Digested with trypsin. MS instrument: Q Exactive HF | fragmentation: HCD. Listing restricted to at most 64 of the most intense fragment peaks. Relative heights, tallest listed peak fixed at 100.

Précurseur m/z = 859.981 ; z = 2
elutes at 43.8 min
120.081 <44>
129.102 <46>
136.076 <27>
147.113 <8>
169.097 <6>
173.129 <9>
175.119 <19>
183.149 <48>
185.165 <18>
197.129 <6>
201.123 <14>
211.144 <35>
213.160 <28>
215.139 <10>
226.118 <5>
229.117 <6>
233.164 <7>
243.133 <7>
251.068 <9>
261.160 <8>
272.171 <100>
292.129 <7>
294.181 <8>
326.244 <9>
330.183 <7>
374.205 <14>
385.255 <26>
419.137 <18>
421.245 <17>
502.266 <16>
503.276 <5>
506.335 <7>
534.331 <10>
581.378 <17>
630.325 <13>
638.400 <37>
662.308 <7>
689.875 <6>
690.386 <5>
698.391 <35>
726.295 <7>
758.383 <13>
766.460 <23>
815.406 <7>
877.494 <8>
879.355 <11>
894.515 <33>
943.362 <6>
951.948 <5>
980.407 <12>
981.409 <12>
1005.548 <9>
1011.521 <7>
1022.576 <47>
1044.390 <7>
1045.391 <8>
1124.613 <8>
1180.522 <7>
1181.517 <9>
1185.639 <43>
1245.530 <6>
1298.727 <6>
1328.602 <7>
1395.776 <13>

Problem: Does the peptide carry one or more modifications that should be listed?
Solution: Yes - cyclisation to pyroglutamate on the N-terminus.

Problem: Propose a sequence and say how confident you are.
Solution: (-17.03)-QLVPLYQQQGPVIPR
Probability: 0.99

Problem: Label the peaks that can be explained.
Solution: {"175.119": "y(1)", "272.171": "y(2)", "385.255": "y(3)", "581.378": "y(5)", "638.400": "y(6)", "766.460": "y(7)", "894.515": "y(8)", "1022.576": "y(9)", "1185.639": "y(10)", "1298.727": "y(11)", "1395.776": "y(12)", "698.391": "y(12)++", "421.245": "b(4)", "534.331": "b(5)", "877.494": "y(8)-NH3", "1005.548": "y(9)-NH3", "503.276": "y(9)-NH3++", "689.875": "y(12)-NH3++", "197.129": "a(2)", "506.335": "a(5)", "183.149": "PL-CO internal", "185.165": "LV-CO internal", "211.144": "PL internal", "213.160": "LV internal", "292.129": "YQ internal", "374.205": "PLY internal", "502.266": "PLYQ internal", "630.325": "PLYQQ internal", "758.383": "PLYQQQ internal", "136.076": "immonium Y"}

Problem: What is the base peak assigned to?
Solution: For m/z 272.171, the assignment is y(2): the last 2 residues (PR), charge 1+.

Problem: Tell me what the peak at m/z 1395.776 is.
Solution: The ion y(12) accounts for m/z 1395.776: the last 12 residues (PLYQQQGPVIPR), charge 1+.

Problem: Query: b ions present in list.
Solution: b4 and b5.